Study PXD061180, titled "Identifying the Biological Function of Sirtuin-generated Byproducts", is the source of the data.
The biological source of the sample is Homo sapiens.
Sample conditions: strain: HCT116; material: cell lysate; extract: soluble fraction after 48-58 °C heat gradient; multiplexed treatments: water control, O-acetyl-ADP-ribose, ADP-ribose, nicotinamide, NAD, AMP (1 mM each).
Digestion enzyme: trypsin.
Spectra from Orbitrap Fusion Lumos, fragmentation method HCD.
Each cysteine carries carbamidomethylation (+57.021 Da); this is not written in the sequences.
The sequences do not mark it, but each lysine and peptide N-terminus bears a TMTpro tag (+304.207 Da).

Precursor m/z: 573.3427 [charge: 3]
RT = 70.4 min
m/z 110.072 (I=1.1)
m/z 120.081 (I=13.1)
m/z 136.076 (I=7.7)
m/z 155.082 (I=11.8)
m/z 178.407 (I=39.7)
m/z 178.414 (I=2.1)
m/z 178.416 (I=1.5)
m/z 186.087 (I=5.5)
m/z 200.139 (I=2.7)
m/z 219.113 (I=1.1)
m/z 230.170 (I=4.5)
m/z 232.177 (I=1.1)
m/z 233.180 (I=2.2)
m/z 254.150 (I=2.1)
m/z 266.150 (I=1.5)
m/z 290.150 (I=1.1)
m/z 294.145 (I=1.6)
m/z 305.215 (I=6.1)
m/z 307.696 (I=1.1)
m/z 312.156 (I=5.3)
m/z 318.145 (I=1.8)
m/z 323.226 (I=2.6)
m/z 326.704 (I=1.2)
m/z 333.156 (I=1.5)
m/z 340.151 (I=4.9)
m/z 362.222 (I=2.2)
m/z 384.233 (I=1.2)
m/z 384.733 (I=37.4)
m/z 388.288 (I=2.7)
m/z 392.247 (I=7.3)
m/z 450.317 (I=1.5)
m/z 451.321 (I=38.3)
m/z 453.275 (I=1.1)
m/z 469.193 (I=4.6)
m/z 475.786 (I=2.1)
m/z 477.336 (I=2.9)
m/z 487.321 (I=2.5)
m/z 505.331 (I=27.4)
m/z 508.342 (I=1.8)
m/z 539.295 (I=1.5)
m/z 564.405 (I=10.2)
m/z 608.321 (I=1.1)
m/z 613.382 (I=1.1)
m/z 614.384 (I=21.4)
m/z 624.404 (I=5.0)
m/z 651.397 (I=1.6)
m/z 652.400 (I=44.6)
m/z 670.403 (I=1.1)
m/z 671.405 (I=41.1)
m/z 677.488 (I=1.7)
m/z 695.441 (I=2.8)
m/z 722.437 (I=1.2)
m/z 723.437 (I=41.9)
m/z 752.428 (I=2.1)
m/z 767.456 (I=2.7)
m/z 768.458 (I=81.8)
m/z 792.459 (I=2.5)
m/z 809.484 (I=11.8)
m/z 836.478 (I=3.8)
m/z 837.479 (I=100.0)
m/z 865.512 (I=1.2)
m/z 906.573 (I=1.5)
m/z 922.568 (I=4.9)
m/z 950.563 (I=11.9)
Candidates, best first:
1. SLFANIPGYK: near certain, 99%
PTMs: only the fixed ones
Molecular formula: C69[13C]14H130N14[15N]4O20
Mass error: +0.2 ppm
Matched intensity: 81%
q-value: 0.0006
Source protein: Ubiquitin-like modifier-activating enzyme ATG7 (ATG7, O95352)
Protein's organism: Homo sapiens
Peptide ends: one end was not made by the enzyme
Explained peaks:
y1	451.321
y2	614.384
y2^2+	307.696
y3	671.405
y4	768.458
y4^2+	384.733
b1	392.247
b2	505.331
b3	652.400
b4	723.437
b5	837.479
b6	950.563
b2-H2O	487.321
a2	477.336
a3	624.404
a4	695.441
a5	809.484
a6	922.568
internal PG	155.082
internal AN	186.087
internal FA	219.113
internal PGY	318.145
internal FAN	333.156
imm. F	120.081
imm. Y	136.076
whole tag	305.215